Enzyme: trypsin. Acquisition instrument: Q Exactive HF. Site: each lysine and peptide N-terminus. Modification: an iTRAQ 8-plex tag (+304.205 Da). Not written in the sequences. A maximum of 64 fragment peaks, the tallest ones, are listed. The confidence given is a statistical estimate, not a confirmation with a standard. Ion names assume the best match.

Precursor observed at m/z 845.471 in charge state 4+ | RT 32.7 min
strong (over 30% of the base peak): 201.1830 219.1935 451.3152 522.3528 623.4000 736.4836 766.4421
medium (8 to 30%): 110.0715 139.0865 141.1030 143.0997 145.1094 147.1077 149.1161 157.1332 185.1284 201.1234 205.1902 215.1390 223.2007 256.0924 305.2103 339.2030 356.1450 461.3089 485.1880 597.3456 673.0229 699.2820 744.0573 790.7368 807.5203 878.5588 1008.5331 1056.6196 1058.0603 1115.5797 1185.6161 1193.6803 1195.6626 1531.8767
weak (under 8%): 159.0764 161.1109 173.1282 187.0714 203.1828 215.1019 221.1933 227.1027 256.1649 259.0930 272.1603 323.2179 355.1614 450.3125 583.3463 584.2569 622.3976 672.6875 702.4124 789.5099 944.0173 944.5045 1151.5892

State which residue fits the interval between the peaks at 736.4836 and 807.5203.
gap=71.0367; residue=alanine (A); residue mass=71.0371

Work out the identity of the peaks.
y1 (451.3152) | y2 (522.3528) | y3 (623.4000) | y4 (736.4836) | y5 (807.5203) | y6 (878.5588) | b1 (461.3089) | b6 (1056.6196) | b7 (1193.6803) | b7^2+ (597.3456) | b9^2+ (702.4124) | b10 (1531.8767) | b10^2+ (766.4421) | b13^2+ (944.0173) | b14^2+ (1008.5331) | b14^3+ (672.6875) | b15^2+ (1058.0603) | b16^2+ (1115.5797) | b16^3+ (744.0573) | y5-H2O (789.5099) | b18-H2O^2+ (1185.6161) | IA-CO internal (157.1332) | AS internal (159.0764) | SL-CO internal (173.1282) | IA internal (185.1284) | DA internal (187.0714) | SL internal (201.1234) | VD internal (215.1019) | LT internal (215.1390) | PE internal (227.1027) | LAA internal (256.1649) | EE internal (259.0930) | ASL internal (272.1603) | PLQ internal (339.2030) | QPE internal (355.1614) | PEE internal (356.1450) | PEEE internal (485.1880) | PEEEV internal (584.2569) | PEEEVD internal (699.2820) | imm. H (110.0715) | intact tag (305.2103) | b14^3+ isotope (673.0229)

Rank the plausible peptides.
#1 RPIAQWHPLQPEEEVDASLAALTAK	confident, 99%

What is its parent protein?
Synaptotagmin IIa (A0A3Q1GQI1), residues 408 to 432; the same sequence is also encoded elsewhere (other genes: 1).

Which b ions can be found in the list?
b1, b6, b7, b9, b10, b13, b14, b15 and b16.